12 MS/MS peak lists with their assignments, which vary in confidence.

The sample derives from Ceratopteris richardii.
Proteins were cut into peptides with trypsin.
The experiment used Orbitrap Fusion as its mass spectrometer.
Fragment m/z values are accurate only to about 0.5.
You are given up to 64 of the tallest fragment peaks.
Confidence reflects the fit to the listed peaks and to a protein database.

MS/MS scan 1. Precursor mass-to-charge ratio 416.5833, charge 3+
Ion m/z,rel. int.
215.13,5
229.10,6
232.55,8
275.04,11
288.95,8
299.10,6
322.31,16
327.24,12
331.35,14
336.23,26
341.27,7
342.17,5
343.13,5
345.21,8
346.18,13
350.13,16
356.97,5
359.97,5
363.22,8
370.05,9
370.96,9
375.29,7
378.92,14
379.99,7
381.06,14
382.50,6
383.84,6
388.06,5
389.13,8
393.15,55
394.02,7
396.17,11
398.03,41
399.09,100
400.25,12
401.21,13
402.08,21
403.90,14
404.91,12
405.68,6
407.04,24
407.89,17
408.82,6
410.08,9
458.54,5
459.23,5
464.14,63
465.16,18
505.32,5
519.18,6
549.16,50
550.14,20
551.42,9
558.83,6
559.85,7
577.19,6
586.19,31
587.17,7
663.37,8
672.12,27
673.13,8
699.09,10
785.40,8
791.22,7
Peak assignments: y5++ (275.04); y3 or y6++ (331.35); b6++ (350.13); y7++ (396.17); y4 (402.08); b8++ (459.23); y5 (549.16); y5 13C (550.14); b10++ or y10-H2O++ (551.42); b5 (586.19); b5 13C (587.17); b6 (699.09); y7 (791.22)
Likeliest peptide: KSIQELFAAIK, 0.99
Modifications: none; Theoretical neutral mass: 1246.7285 Da; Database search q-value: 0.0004

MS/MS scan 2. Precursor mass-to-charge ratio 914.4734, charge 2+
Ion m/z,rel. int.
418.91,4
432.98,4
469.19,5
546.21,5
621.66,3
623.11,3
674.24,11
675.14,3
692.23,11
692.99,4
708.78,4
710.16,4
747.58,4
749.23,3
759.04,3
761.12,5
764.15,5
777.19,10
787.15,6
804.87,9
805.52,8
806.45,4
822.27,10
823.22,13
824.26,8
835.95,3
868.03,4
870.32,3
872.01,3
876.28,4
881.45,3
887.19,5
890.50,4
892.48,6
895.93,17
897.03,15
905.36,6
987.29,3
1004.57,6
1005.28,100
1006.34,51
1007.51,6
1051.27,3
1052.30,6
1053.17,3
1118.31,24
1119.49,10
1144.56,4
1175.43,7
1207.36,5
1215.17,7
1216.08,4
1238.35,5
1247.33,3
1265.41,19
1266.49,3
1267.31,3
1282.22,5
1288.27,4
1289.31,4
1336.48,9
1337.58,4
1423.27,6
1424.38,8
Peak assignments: y4 (432.98); y5 (546.21); y6 (674.24); y6 13C (675.14); b7-H2O (692.23); b7 (710.16); y7 (761.12); b8 (823.22); b8 13C (824.26); prec-H2O++ (905.36); y9-H2O (987.29); y9 (1005.28); y9 13C (1006.34); y10 (1118.31); y10 13C (1119.49); y11 (1265.41); y11 13C (1266.49); y12 (1336.48); y12 13C (1337.58)
Likeliest peptide: FGSISAFLPFSQIGNSR, 0.99
Modifications: none; Theoretical neutral mass: 1826.9315 Da; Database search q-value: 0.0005

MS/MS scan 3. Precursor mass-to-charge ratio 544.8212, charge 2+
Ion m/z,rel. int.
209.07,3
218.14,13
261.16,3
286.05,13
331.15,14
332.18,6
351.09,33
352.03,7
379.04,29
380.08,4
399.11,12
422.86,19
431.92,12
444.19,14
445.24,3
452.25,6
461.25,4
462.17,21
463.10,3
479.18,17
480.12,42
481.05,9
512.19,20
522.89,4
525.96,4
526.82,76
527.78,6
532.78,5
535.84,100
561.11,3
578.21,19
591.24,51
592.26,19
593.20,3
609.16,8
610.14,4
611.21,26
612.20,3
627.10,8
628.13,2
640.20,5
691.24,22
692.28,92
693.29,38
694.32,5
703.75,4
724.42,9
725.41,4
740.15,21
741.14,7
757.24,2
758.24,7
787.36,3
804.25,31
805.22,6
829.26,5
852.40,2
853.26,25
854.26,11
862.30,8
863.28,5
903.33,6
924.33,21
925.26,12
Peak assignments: b2-H2O (209.07); y2 (218.14); y3 (331.15); b4-H2O (379.04); y8-H2O++ (422.86); y8++ (431.92); y4 (444.19); y4 13C (445.24); b5-H2O or y9++ (480.12); prec-H2O++ (535.84); y5 (591.24); y5 13C (592.26); y6 (692.28); y6 13C (693.29); b7 (758.24); y7-H2O (787.36); b9-H2O (924.33); b9-H2O 13C (925.26)
Likeliest peptide: EPGLTFLLAK, 0.99
Modifications: none; Theoretical neutral mass: 1087.6277 Da; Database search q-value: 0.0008

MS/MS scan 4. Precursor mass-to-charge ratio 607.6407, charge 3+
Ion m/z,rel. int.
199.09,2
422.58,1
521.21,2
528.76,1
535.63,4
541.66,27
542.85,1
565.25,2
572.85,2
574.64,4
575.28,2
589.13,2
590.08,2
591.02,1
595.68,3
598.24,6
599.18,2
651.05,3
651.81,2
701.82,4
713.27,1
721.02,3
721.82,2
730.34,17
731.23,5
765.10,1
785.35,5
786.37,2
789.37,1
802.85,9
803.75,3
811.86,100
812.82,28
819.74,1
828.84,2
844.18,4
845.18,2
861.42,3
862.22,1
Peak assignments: b2 (199.09); y15+++ (541.66); y10++ (565.25); y13++ (701.82); y14++ (730.34); y15-H2O++ (802.85); y15++ (811.86); y16++ (861.42)
Likeliest peptide: VVYGTGDAHRPGGFYPK, 0.99
Modifications: none; Theoretical neutral mass: 1819.9006 Da; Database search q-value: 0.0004

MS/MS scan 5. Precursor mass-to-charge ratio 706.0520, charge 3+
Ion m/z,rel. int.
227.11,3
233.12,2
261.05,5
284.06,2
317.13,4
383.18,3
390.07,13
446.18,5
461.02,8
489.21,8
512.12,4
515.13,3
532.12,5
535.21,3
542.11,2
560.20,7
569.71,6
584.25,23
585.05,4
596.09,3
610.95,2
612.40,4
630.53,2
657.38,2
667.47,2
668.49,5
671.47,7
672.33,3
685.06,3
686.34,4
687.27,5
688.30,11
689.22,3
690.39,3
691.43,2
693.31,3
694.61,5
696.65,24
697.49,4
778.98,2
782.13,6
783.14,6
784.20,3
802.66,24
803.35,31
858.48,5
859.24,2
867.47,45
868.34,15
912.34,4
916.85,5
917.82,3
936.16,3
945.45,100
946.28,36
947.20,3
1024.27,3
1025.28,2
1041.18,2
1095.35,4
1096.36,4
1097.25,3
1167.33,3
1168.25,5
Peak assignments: b2 (227.11); b4 (383.18); y5 (535.21); y16++ (803.35); y17++ (867.47); y19++ (945.45)
Likeliest peptide: LIGVEPTESNVLSGGKPGPHK, 0.90
Modifications: none; Theoretical neutral mass: 2115.1324 Da; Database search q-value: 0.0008

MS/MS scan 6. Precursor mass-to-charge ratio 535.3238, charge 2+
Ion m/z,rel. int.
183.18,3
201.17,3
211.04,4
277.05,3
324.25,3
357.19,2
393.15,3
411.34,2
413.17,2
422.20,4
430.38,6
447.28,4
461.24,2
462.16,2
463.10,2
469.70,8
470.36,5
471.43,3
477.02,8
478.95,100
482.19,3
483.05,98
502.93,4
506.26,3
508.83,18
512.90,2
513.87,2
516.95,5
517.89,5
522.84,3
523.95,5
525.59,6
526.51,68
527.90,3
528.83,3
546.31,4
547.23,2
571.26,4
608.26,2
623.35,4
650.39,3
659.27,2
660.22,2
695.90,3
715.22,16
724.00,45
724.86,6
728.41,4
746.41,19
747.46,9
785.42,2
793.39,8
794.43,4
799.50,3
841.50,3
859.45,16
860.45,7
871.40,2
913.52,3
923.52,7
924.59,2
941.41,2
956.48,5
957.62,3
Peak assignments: a2 (183.18); b2 (211.04); b3 (324.25); b4-H2O (393.15); b4 (411.34); y3 (447.28); y8++ (478.95); b5-H2O (506.26); prec-H2O++ (526.51); y4 (546.31); b6 (623.35); y5 (659.27); y6-H2O (728.41); y6 (746.41); y6 13C (747.46); y7-H2O (841.50); y7 (859.45); y7 13C (860.45); b8 (923.52); b8 13C (924.59); y8 (956.48); y8 13C (957.62)
Likeliest peptide: IPISIVYHK, 0.99
Modifications: none; Theoretical neutral mass: 1068.6332 Da; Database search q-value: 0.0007

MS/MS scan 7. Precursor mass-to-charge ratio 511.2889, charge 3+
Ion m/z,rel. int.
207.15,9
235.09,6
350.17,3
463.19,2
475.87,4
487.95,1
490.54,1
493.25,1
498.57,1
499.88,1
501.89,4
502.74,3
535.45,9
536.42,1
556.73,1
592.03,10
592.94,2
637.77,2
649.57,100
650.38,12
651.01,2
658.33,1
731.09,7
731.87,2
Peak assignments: a2 (207.15); b2 (235.09); b3 (350.17); b4 (463.19); y9++ (535.45); y10++ (592.03); y11++ (649.57); y12++ (731.09)
Likeliest peptide: AYDLGLEVKPWIK, 0.90
Modifications: none; Theoretical neutral mass: 1530.8446 Da; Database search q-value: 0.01

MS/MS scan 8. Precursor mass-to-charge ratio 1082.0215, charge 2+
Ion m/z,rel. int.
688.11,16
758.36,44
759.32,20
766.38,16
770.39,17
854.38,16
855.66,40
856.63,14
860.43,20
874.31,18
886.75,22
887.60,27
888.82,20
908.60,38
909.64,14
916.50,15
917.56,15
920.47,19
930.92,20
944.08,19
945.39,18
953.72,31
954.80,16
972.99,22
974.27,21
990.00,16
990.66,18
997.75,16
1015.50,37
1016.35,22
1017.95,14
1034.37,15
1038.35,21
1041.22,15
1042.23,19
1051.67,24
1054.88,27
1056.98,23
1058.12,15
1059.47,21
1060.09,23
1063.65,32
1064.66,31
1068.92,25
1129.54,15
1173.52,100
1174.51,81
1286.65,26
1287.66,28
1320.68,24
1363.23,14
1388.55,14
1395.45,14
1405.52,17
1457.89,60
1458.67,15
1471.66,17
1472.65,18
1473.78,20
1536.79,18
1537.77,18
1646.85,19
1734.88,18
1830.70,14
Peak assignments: y7 (758.36); y7 13C (759.32); b9-NH3 (860.43); y18-H2O++ (908.60); y18++ (917.56); y9 (1015.50); y9 13C (1016.35); b11-H2O (1059.47); y11 (1173.52); y11 13C (1174.51); y12 (1286.65); b14-NH3 (1388.55); b14 (1405.52); y14 (1457.89)
Likeliest peptide: TDITSGMGNISAQEGAENIVR, 0.90
Modifications: none; Theoretical neutral mass: 2162.0274 Da; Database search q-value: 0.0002

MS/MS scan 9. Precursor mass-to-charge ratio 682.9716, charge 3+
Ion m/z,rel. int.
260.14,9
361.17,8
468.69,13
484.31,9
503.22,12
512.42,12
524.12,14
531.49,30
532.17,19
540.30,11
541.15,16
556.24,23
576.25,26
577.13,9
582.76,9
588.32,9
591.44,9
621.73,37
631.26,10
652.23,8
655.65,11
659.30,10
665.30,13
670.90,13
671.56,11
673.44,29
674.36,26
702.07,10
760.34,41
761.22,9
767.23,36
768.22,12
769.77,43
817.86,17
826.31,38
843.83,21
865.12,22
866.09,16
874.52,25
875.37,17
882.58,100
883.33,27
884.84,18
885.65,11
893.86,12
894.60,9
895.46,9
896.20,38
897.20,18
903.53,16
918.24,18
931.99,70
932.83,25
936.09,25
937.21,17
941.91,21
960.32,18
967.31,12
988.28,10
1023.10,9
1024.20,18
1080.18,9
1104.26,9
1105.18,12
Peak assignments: y2 (260.14); y3 (361.17); y8++ (484.31); y4 (524.12); y10++ (556.24); b10++ (576.25); y5 (652.23); y12++ (673.44); b5 (702.07); y6 (767.23); y6 13C (768.22); b14++ (843.83); b6 (865.12); y15++ (893.86); y7 (896.20); y7 13C (897.20); b7 (936.09); b7 13C (937.21); y8 (967.31); y9 (1024.20); b9 (1080.18)
Likeliest peptide: M[Oxidation]IYDYYASGAEDQYTLK, 0.99
Modifications: oxidation on M1; Theoretical neutral mass: 2045.8928 Da; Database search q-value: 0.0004

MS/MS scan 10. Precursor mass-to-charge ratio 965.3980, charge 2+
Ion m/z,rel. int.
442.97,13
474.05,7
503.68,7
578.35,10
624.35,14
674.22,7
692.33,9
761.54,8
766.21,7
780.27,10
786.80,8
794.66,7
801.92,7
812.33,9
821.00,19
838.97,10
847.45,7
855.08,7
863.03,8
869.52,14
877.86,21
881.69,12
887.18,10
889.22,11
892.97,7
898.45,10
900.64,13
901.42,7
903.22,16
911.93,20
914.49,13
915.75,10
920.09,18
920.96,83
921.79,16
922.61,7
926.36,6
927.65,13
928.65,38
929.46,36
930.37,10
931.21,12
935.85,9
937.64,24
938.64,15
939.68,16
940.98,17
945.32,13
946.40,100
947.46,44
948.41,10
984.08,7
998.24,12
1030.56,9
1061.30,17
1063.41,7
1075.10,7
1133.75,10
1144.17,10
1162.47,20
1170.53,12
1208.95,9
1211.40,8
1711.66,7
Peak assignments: b15++ (821.00); b8 (847.45); y8 (869.52); b17++ (920.96); b9 (946.40); b9 13C (947.46); b10 (1061.30); b11 (1162.47); y11 (1170.53); b16 (1711.66)
Likeliest peptide: KGDSQDESVDTTM[Oxidation]ETAEA, 0.90
Modifications: oxidation on M13; Theoretical neutral mass: 1928.7793 Da; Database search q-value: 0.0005

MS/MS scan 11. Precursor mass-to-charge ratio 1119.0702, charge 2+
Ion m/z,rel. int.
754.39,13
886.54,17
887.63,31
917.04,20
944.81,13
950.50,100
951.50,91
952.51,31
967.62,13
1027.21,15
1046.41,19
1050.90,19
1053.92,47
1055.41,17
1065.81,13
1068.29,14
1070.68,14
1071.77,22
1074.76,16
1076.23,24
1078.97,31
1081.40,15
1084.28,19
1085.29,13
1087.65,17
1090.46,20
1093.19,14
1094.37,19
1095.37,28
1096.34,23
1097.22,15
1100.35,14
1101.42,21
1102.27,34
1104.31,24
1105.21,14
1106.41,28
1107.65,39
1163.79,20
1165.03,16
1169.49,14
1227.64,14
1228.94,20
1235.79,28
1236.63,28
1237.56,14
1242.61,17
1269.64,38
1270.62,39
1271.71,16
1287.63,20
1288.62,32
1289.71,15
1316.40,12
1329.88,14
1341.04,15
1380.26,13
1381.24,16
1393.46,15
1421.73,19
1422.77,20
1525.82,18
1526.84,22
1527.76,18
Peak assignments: y6 (754.39); y8 (950.50); y10 (1106.41); y11 (1235.79); b14-H2O (1269.64); b14 (1287.63); y13 (1421.73); y13 13C (1422.77)
Likeliest peptide: LTGSEAGSLSVEGVPVDSYITR, 0.60

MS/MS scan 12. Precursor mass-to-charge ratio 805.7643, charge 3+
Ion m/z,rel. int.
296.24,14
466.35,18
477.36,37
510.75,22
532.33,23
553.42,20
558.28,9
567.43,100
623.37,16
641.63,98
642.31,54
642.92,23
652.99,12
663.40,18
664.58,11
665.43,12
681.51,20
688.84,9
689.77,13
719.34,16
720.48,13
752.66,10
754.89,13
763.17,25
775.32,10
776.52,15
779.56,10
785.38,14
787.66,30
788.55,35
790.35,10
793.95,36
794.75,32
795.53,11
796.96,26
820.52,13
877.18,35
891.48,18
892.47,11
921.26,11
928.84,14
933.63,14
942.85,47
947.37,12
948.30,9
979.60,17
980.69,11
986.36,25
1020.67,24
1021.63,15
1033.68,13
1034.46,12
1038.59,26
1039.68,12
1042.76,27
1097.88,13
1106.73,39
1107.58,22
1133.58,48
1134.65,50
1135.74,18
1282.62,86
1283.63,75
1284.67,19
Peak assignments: b4 (466.35); b10++ (510.75); y5 (532.33); b11++ (567.43); y11++ (641.63); y6 (663.40); b14++ (763.17); y7 or a8 (776.52); b15++ (820.52); b16++ (877.18); y8 (891.48); y8 13C (892.47); b17-H2O++ (933.63); b17++ (942.85); b18++ (986.36); b19-H2O++ (1033.68); y9 (1038.59); y9 13C (1039.68); b19++ (1042.76); b20++ (1106.73); b11 (1133.58); y11 (1282.62); y11 13C (1283.63)
Likeliest peptide: LRPVPSGPTDLPFFDLMSIQGK, 0.99
Modifications: none; Theoretical neutral mass: 2414.2668 Da; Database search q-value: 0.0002